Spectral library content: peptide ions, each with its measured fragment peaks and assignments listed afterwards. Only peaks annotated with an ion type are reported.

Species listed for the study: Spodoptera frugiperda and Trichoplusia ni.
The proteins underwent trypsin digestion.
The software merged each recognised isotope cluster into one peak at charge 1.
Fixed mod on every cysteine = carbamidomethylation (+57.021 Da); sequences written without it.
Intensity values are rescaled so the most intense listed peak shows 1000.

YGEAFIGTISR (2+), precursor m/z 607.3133
120.081	803 "Imm-F"
136.076	1000 "Imm-Y"
175.119	412 "y1"
193.097	156 "a2"
221.092	428 "b2"
245.128	207 "y2-NH3"
258.108	274 "internal-GEA"
350.134	198 "b3"
421.170	88 "b4"
533.304	675 "y5"
646.388	483 "y6"
793.456	441 "y7"
864.493	364 "y8"
993.538	91 "y9"
1050.556	237 "y10"
Certainty: almost certain, 99%

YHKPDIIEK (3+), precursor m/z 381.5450
110.071	551 "Imm-H"
129.102	723 "y1-H2O"
130.086	273 "y1-NH3"
136.076	1000 "Imm-Y"
147.113	245 "y1"
213.087	104 "internal-PD"
215.139	49 "internal-IE-CO"
226.154	65 "internal-KP"
243.133	41 "internal-IE"
258.144	201 "y2-H2O"
266.161	141 "internal-HK"
273.134	74 "a2"
276.155	136 "y2"
301.129	268 "b2"
326.170	150 "internal-PDI"
341.183	38 "internal-KPD"
389.239	102 "y3"
429.224	37 "b3"
439.255	45 "internal-PDII"
454.265	31 "internal-KPDI"
478.241	35 "internal-HKPD"
502.324	55 "y4"
624.279	39 "b5-NH3"
641.303	117 "b5"
714.402	179 "y6"
726.392	114 "a6"
737.363	41 "b6-NH3"
754.388	94 "b6"
842.497	39 "y7"
979.559	97 "y8"
1142.618	28 "precursor"
Certainty: almost certain, 99%

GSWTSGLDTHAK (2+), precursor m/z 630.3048
110.072	476 "Imm-H"
129.102	441 "y1-H2O"
130.086	163 "y1-NH3"
147.113	289 "y1"
159.092	1000 "Imm-W"
218.150	67 "y2"
258.144	134 "internal-SGL"
313.129	181 "b3-H2O"
355.208	136 "y3"
456.257	195 "y4"
571.285	94 "y5"
741.388	134 "y7"
810.410	63 "y8-H2O"
828.421	331 "y8"
929.467	270 "y9"
Certainty: almost certain, 99%

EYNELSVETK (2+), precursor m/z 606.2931
129.102	511 "y1-H2O"
130.086	263 "y1-NH3"
136.076	1000 "Imm-Y"
147.113	565 "y1"
230.150	115 "y2-H2O"
248.161	649 "y2"
265.118	927 "a2"
275.103	316 "b2-H2O"
293.113	107 "b2"
357.177	98 "internal-NEL"
359.193	440 "y3-H2O"
377.203	246 "y3"
389.145	360 "b3-H2O"
476.273	188 "y4"
518.189	129 "b4-H2O"
563.304	650 "y5"
676.389	354 "y6"
805.431	143 "y7"
919.472	195 "y8"
Certainty: almost certain, 99%

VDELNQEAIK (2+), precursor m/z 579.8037
129.102	395 "y1-H2O"
130.086	376 "y1-NH3"
147.113	537 "y1"
187.108	599 "a2"
215.103	1000 "b2"
217.082	372 "internal-DE-CO"
228.134	61 "internal-LN"
243.110	206 "internal-NQ"
245.077	625 "internal-DE"
258.108	96 "internal-QE"
260.197	167 "y2"
316.150	84 "a3"
326.133	77 "b3-H2O"
329.145	131 "internal-QEA"
331.234	301 "y3"
344.145	340 "b3"
356.193	78 "internal-LNQ"
358.161	108 "internal-DEL"
372.151	189 "internal-NQE"
443.188	282 "internal-NQEA"
460.277	242 "y4"
485.235	65 "internal-ELNQ"
571.311	138 "y5-NH3"
588.335	170 "y5"
685.349	83 "y6-NH3"
702.378	597 "y6"
815.462	376 "y7"
926.490	122 "y8-H2O"
944.504	292 "y8"
1042.509	81 "y9-NH3"
1059.532	479 "y9"
Certainty: almost certain, 99%